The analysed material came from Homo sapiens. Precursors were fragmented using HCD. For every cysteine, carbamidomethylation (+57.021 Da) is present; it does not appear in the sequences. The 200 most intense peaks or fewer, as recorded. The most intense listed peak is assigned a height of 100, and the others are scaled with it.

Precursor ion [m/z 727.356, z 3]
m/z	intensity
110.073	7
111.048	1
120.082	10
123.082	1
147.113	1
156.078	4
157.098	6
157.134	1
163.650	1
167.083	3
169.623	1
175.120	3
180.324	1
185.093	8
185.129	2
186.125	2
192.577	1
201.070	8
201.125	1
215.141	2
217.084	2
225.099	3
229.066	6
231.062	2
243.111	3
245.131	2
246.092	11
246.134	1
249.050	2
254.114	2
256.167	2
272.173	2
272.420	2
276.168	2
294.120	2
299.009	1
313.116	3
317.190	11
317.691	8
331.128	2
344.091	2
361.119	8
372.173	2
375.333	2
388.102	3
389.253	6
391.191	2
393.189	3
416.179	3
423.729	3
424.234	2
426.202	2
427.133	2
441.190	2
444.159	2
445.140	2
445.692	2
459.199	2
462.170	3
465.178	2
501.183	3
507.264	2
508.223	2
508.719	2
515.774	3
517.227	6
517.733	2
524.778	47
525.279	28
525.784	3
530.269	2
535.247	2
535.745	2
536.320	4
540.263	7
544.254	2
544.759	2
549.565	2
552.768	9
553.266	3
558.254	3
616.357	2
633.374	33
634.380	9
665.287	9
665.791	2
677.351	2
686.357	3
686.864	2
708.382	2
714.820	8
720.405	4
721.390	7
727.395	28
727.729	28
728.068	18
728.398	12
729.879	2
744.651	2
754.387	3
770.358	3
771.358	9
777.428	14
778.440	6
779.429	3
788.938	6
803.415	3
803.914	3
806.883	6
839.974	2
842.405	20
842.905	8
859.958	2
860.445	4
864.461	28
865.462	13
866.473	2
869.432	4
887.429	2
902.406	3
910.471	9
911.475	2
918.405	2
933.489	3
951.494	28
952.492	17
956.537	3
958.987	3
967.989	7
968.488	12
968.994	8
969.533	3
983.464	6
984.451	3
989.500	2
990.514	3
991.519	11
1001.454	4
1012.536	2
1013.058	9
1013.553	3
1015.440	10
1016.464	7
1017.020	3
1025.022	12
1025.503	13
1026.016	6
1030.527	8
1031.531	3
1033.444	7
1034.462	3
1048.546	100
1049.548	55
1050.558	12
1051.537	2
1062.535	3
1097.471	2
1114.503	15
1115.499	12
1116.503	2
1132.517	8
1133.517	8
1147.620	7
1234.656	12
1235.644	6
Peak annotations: 175.120: y1+ +R; 276.168: y2+ +T; 389.253: y3+ +I; 536.320: y4+ +F; 633.374: y5+ +P; 317.190: y5++; 720.405: y6+ +S; 777.428: y7+ +G; 864.461: y8+ +S; 951.494: y9+ +S; 1048.546: y10+ +P; 524.778: y10++; 1147.620: y11+ +V; 1234.656: y12+ +S; 686.357: y13++ +H; 729.879: y14++ +S; 803.415: y15++ +F; 859.958: y16++ +L; 910.471: y17++ +T; 967.989: y18++ +D; 246.092: b2+ +MN; 361.119: b3+ +D; 462.170: b4+ +T; 1033.444: b9+; 517.227: b9++; 1132.517: b10+ +V; 186.125: y3-H2O++; 423.729: y8-H2O++; 933.489: y9-H2O+; 1030.527: y10-H2O+; 515.774: y10-H2O++; 677.351: y13-H2O++; 958.987: y18-H2O++; 229.066: b2-NH3+; 344.091: b3-NH3+; 444.159: b4-H2O+; 445.140: b4-NH3+; 1015.440: b9-H2O+; 508.223: b9-H2O++; 1114.503: b10-H2O+; 558.254: b10-NH3++; 157.098: int. PS-CO; 167.083: int. PS-H2O; 185.093: int. PS; 215.141: int. TL; 217.084: int. DT; 225.099: int. SH; 245.131: int. PF; 313.116: int. NDT-H2O; 331.128: int. NDT; 416.179: int. PSSGS; 459.199: int. FSHS; 110.073: Imm-H; 120.082: Imm-F; 317.691: y5++ 13C; 424.234: y8-H2O++ 13C; 508.719: b9-H2O++ 13C; 517.733: b9++ 13C; 525.279: y10++ 13C; 525.784: y10++ 13C2; 634.380: y5+ 13C; 686.864: y13++ 13C; 803.914: y15++ 13C; 865.462: y8+ 13C; 866.473: y8+ 13C2; 952.492: y9+ 13C; 968.488: y18++ 13C; 968.994: y18++ 13C2; 1031.531: y10-H2O+ 13C; 1049.548: y10+ 13C; 1050.558: y10+ 13C2; 1115.499: b10-H2O+ 13C; 1116.503: b10-H2O+ 13C2; 1133.517: b10+ 13C
Likeliest peptide: MNDTLFSHSVPSSGSPFITR (confident, 99%)
Formula: C95H146N26O31S; Calculated monoisotopic mass: 2179.0368 Da; Matched intensity: 63%; Backbone bonds with an ion: 18 of 19; Precursor neutral mass: 2179.046 Da